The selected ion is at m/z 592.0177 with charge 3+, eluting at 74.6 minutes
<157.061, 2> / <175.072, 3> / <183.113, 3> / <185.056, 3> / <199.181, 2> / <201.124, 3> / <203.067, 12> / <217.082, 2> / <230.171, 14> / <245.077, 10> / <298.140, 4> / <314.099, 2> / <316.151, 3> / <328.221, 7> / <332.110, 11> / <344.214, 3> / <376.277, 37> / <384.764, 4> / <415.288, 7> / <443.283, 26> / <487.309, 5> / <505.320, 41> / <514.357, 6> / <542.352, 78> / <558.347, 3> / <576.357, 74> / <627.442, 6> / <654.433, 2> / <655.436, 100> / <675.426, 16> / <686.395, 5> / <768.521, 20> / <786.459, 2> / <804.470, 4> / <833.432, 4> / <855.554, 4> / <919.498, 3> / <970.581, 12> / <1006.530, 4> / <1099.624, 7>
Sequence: (+229.16)-GGVVLISDEVAEK(+229.16)
Match probability: 0.99
Close rivals: none
Modifications: a TMT 6/10/11-plex tag on the N-terminus and a TMT 6/10/11-plex tag on K13
Calculated mass: 1773.0290 Da
Mass error: +1.3 ppm
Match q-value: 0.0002
Explained peaks: 655.436 -> b5; 542.352 -> b4; 576.357 -> y3; 505.320 -> y2; 376.277 -> y1; 443.283 -> b3; 768.521 -> b6; 675.426 -> y4; 230.171 -> intact tag; 203.067 -> internal SD; 970.581 -> b8; 332.110 -> internal SDE; 245.077 -> internal DE; 415.288 -> a3; 1099.624 -> b9; 627.442 -> a5; 514.357 -> a4; 487.309 -> y2-H2O; 1006.530 -> y7; 855.554 -> b7; 298.140 -> internal ISD-H2O; 804.470 -> y5; 201.124 -> internal IS; 175.072 -> internal SD-CO; 183.113 -> internal IS-H2O; 344.214 -> b2; 558.347 -> y3-H2O; 919.498 -> y6; 185.056 -> internal SD-H2O; 316.151 -> internal ISD; 314.099 -> internal SDE-H2O; 217.082 -> internal DE-CO; 786.459 -> y5-H2O

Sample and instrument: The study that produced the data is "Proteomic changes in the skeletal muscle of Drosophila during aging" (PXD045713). Derived from Drosophila melanogaster. The protease used was trypsin. Fragmentation: HCD; instrument: Orbitrap Fusion.